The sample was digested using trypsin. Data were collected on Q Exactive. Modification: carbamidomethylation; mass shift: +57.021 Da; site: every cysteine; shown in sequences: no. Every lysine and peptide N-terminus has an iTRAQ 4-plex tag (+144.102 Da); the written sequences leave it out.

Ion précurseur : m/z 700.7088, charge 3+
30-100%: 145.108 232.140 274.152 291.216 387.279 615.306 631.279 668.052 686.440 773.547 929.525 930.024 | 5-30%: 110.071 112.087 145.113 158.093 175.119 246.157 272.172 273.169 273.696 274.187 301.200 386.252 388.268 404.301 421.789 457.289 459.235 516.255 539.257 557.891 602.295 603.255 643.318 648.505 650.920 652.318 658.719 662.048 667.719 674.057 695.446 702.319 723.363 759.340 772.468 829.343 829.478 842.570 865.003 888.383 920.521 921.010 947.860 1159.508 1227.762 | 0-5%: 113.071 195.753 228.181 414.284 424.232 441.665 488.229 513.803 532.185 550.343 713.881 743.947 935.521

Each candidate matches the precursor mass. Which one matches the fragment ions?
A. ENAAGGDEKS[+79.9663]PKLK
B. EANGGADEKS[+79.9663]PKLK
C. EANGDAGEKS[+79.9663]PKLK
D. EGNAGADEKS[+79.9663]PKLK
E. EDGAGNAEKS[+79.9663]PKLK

The peptide is EANGDAGEKS[+79.9663]PKLK (C). Per candidate, the matched b and y ions number 8 for A, 9 for B, 11 for C, 8 for D and 7 for E.

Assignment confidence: 0.99
Ions assigned:
668.05  precursor-H3PO4 3+
631.28  b5
686.44  y9-H3PO4 2+
773.55  y4
291.22  y1
145.11  cleaved tag
387.28  y4 2+
274.15  b1
615.31  b10-H3PO4 2+
557.89  y6-H3PO4 2+
865.00  y13-H3PO4 2+
274.19  y1-NH3
246.16  a1
702.32  b6
842.57  y5-H3PO4
516.26  b4
404.30  y2
759.34  b7
459.24  b3
650.92  y8-H3PO4 2+
421.79  y5-H3PO4 2+
888.38  b8
772.47  y11-H3PO4 2+
829.48  y12-H3PO4 2+
743.95  y10-H3PO4 2+